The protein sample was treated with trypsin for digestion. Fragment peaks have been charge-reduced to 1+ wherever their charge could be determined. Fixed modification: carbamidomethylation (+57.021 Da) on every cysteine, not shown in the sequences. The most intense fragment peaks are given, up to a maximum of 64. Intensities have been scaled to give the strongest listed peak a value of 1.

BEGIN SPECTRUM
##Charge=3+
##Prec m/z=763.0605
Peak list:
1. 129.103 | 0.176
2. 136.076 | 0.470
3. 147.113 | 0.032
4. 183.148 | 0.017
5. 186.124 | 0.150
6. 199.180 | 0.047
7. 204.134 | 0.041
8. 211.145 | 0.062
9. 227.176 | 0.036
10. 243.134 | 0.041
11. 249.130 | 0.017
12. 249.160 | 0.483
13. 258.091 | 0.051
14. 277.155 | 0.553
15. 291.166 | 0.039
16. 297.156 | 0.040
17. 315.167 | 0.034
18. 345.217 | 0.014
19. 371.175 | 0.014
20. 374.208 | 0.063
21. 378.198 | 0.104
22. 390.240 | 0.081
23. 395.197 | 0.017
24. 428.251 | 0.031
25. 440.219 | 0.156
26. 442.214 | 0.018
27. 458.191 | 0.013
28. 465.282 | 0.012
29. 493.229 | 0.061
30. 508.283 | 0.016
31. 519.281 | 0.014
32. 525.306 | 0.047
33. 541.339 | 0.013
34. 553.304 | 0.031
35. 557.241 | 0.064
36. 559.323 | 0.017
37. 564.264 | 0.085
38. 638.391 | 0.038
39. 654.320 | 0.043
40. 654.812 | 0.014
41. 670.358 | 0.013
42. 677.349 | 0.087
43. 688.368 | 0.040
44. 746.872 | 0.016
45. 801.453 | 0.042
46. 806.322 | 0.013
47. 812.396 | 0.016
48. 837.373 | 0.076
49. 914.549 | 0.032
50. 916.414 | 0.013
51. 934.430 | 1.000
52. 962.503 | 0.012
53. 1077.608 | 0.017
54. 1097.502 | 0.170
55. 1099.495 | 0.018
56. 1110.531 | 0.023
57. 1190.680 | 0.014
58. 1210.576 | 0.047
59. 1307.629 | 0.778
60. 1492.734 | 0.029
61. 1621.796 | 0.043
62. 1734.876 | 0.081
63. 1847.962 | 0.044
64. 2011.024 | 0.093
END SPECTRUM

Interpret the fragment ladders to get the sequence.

The precursor m/z of 763.0605 at charge 3+ translates to a neutral mass of 2286.160 Da.

Starting from water plus a proton (19.018), the y series reads from the C-terminus:
y1 147.113: +128.095 = K
y2 204.134: +57.021 = G
y3 291.166: +87.032 = S
y4 378.198: +87.032 = S
y5 493.229: +115.031 = D
y6 564.264: +71.035 = A
y7 677.349: +113.085 = L/I
y8 837.373: +160.024 = C(+57.02)
y9 934.430: +97.057 = P
y10 1097.502: +163.072 = Y
y11 1210.576: +113.074 = L/I
y12 1307.629: +97.053 = P
y14 1492.734: +185.105 = perhaps G + K (order unknown)
y15 1621.796: +129.062 = E
y16 1734.876: +113.080 = L/I
y17 1847.962: +113.086 = L/I
y18 2011.024: +163.062 = Y
The whole peptide (MH+) lies 276.14 above the last y ion, matching perhaps L/I + Y (order unknown)

b ions, from the N-terminus, starting at a proton (1.007):
b2 277.155: +276.148 = perhaps L/I + Y (order unknown)
b3 440.219: +163.064 = Y
b4 553.304: +113.085 = L/I
b(n) 1077.608: +524.304 = an unread stretch
b(n) 1190.680: +113.072 = L/I

These steps get as far as <276.148>YLLE<185.105>PLYPCLADSSGK, leaving the gaps open. Any L could be I.

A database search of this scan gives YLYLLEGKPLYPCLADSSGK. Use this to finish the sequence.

276.148 Da is YL, whose residues add up to 276.147.
185.105 Da is GK, whose residues add up to 185.116.
The peptide's calculated mass is 2286.161 Da.

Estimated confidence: 0.99
Labelled peaks: 129.103: y(1)-H2O, 136.076: Y immonium, 147.113: y(1), 183.148: internal-PL-CO, 186.124: y(2)-H2O, 199.180: internal-LL-CO, 204.134: y(2), 211.145: internal-PL, 227.176: internal-LL, 243.134: internal-LE, 249.160: a(2), 258.091: internal-PC, 277.155: b(2), 291.166: y(3), 297.156: internal-EGK-H2O, 315.167: internal-EGK, 371.175: internal-PCL, 374.208: internal-PLY, 378.198: y(4), 390.240: internal-LYL, 428.251: internal-LEGK, 440.219: b(3), 442.214: internal-PCLA, 493.229: y(5), 519.281: internal-YLLE, 525.306: a(4), 553.304: b(4), 557.241: internal-PCLAD, 564.264: y(6), 654.320: y(12)²⁺, 677.349: y(7), 746.872: y(14)²⁺, 837.373: y(8), 916.414: y(9)-H2O, 934.430: y(9), 1077.608: b(9), 1097.502: y(10), 1190.680: b(10), 1210.576: y(11), 1307.629: y(12), 1492.734: y(14), 1621.796: y(15), 1734.876: y(16), 1847.962: y(17), 2011.024: y(18)